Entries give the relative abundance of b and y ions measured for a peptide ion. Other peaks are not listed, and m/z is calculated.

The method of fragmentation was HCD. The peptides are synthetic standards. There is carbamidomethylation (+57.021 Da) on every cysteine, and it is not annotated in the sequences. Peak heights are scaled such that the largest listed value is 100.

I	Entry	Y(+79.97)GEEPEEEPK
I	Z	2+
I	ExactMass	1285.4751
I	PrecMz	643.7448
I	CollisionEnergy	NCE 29
Product m/z,RelativeIntensity,Annotation
986.431,6,y8+
914.282,2,b7+
857.389,21,y7+
728.346,100,y6+
631.293,4,y5+
559.144,9,b4+
502.251,5,y4+
430.101,18,b3+
373.208,4,y3+
364.677,7,y6++
301.058,32,b2+
244.166,17,y2+
147.113,5,y1+

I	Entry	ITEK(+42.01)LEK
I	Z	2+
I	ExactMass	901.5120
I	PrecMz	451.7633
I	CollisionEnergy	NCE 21
Product m/z,RelativeIntensity,Annotation
789.435,100,y6+
756.414,5,b6+
688.388,82,y5+
627.371,2,b5+
559.345,10,y4+
514.287,4,b4+
395.221,10,y6++
389.239,4,y3+
344.697,2,y5++
276.155,5,y2+
215.139,36,b2+
147.113,14,y1+

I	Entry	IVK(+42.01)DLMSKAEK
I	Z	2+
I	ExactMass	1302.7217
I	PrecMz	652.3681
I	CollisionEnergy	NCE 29
Product m/z,RelativeIntensity,Annotation
1190.645,8,y10+
1157.623,17,b10+
1091.577,86,y9+
1028.581,5,b9+
921.471,70,y8+
806.444,23,y7+
742.417,2,b6+
693.360,22,y6+
611.376,6,b5+
595.826,59,y10++
562.320,17,y5+
546.292,100,y9++
498.292,12,b4+
475.287,6,y4+
383.265,23,b3+
347.193,10,y3+
276.155,5,y2+
213.160,29,b2+
147.113,24,y1+

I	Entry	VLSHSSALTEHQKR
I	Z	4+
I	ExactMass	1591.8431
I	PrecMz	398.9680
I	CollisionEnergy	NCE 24
Product m/z,RelativeIntensity,Annotation
798.422,3,y6+
697.374,2,y5+
690.853,5,y12++
682.352,1,b7+
647.337,8,y11++
578.807,37,y10++
568.331,4,y4+
535.291,9,y9++
498.599,100,y13+++
491.775,7,y8++
460.904,85,y12+++
456.257,4,y7++
437.251,1,b4+
431.893,35,y11+++
431.272,5,y3+
399.714,9,y6++
284.669,7,y4++
213.160,4,b2+
175.119,4,y1+

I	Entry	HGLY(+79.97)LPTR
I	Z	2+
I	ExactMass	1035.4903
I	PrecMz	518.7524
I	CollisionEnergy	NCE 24
Product m/z,RelativeIntensity,Annotation
899.439,100,y7+
862.386,4,b7+
842.417,42,y6+
761.338,2,b6+
729.333,26,y5+
664.285,10,b5+
551.201,6,b4+
486.303,7,y4+
450.223,7,y7++
373.219,10,y3+
308.172,15,b3+
195.088,37,b2+
175.119,9,y1+

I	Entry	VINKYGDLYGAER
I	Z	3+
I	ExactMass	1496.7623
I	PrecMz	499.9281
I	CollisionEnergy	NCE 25
Product m/z,RelativeIntensity,Annotation
1043.479,19,y9+
903.493,21,b8+
880.416,14,y8+
823.394,2,y7+
790.409,18,b7+
708.367,7,y6+
699.854,33,y12++
675.382,1,b6+
643.312,100,y11++
618.361,1,b5+
595.283,47,y5+
586.291,13,y10++
455.298,1,b4+
452.250,3,b8++
432.220,98,y4+
395.708,5,b7++
375.199,9,y3+
354.687,1,y6++
327.203,2,b3+
304.162,4,y2+
298.145,18,y5++
216.614,1,y4++
213.160,21,b2+
175.119,5,y1+

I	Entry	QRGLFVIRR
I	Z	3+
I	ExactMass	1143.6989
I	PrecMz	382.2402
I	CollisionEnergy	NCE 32
Product m/z,RelativeIntensity,Annotation
814.493,5,b7+
701.409,13,b6+
690.441,2,y5+
602.341,51,b5+
543.373,7,y4+
485.801,14,b8++
455.272,54,b4+
444.304,16,y3+
430.777,100,y7++
402.266,12,y6++
351.208,2,b6++
345.724,23,y5++
342.188,10,b3+
331.220,8,y2+
301.674,2,b5++
285.167,5,b2+
272.190,9,y4++
228.140,2,b4++
222.656,6,y3++
175.119,70,y1+
166.114,3,y2++

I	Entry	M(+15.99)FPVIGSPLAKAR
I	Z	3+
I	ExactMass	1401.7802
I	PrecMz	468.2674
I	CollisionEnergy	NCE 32
Product m/z,RelativeIntensity,Annotation
1011.631,15,y10+
912.562,97,y9+
799.478,100,y8+
748.370,2,b7+
742.457,20,y7+
661.338,2,b6+
655.425,76,y6+
628.380,3,y12++
604.316,2,b5+
558.372,22,y5+
554.846,60,y11++
506.319,16,y10++
491.232,6,b4+
456.785,56,y9++
445.288,51,y4+
400.243,19,y8++
392.164,4,b3+
374.251,14,y3+
371.732,15,y7++
328.216,56,y6++
295.111,22,b2+
279.690,2,y5++
246.156,8,y2+
223.148,3,y4++
175.119,14,y1+

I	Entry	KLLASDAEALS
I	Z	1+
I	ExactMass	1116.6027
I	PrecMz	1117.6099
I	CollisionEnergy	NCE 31
Product m/z,RelativeIntensity,Annotation
1012.567,69,b10+
899.483,100,b9+
828.446,72,b8+
699.404,42,b7+
628.366,58,b6+
513.340,22,b5+
426.307,51,b4+
355.270,25,b3+
242.186,6,b2+

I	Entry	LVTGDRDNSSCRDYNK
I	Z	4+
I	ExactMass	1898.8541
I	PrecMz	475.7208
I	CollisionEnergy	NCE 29
Product m/z,RelativeIntensity,Annotation
844.358,3,y14++
820.360,1,b14++
793.834,8,y13++
596.264,16,y15+++
572.246,4,y9++
563.241,100,y14+++
529.559,5,y13+++
515.225,1,y8++
510.551,9,y12+++
472.209,1,y11+++
471.709,1,y7++
424.219,4,y3+
213.160,13,b2+
147.113,7,y1+
131.081,1,y2++

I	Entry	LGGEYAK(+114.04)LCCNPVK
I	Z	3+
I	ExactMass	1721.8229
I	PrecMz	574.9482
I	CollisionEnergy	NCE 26
Product m/z,RelativeIntensity,Annotation
1203.597,5,y9+
1132.560,9,y8+
946.499,5,b8+
890.422,37,y7+
833.415,14,b7+
805.377,100,y13++
777.338,69,y6+
776.866,40,y12++
748.355,14,y11++
683.834,26,y10++
617.308,16,y5+
602.302,15,y9++
591.277,8,b6+
566.784,16,y8++
520.240,2,b5+
473.753,7,b8++
457.277,7,y4+
445.715,3,y7++
389.173,4,y6++
357.177,8,b4+
343.234,12,y3+
246.181,2,y2+
228.134,5,b3+
171.113,15,b2+
147.113,11,y1+

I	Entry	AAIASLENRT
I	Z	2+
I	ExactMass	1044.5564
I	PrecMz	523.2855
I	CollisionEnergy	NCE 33
Product m/z,RelativeIntensity,Annotation
974.527,2,y9+
903.489,14,y8+
790.405,88,y7+
719.368,100,y6+
656.361,5,b7+
632.336,20,y5+
519.252,24,y4+
414.235,3,b5+
390.210,16,y3+
360.188,2,y6++
327.203,8,b4+
316.672,2,y5++
276.167,2,y2+
256.166,38,b3+
143.081,13,b2+